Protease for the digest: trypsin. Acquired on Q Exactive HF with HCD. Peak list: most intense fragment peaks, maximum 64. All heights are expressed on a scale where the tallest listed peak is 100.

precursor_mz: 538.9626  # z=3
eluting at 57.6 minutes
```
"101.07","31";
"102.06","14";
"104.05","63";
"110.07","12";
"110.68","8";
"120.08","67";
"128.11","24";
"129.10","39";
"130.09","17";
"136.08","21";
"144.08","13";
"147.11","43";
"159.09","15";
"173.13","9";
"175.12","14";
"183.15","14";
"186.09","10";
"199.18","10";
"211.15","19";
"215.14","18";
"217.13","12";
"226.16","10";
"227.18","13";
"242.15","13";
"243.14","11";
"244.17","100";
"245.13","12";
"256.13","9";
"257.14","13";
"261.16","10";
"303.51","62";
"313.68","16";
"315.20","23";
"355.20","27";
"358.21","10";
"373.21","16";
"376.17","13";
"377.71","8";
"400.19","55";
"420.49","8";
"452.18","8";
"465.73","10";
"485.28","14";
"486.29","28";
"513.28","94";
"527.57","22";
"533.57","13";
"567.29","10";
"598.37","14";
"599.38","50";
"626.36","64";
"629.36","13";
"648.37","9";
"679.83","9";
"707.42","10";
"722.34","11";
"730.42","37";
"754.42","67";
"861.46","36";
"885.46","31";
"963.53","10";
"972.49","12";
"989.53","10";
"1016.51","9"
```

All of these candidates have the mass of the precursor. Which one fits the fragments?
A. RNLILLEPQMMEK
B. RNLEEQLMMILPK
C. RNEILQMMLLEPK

C fits best. Matched b and y ion counts: 1 for A, 4 for B and 17 for C.

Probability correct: 99%
Peak labels:
  244.17 y2+
  513.28 b4+
  754.42 b6+
  626.36 b5+
  104.05 Imm-M
  400.19 b3+
  599.38 y5+
  147.11 y1+
  129.10 y1-H2O+
  730.42 y6+
  861.46 y7+
  101.07 Imm-Q
  885.46 b7+
  486.29 y4+
  355.20 y3-H2O+
  215.14 int(EI-CO)
  130.09 y1-NH3+
  373.21 y3+
  313.68 b5++
  485.28 a4+
  598.37 a5+
  102.06 Imm-E
  376.17 int(MML)
  242.15 int(LQ)
  257.14 b4++
  245.13 int(ML)
  972.49 y8-NH3+
  243.14 int(EI)
  358.21 int(MLL)
  989.53 y8+
  226.16 y2-H2O+
  1016.51 b8+
  377.71 b6++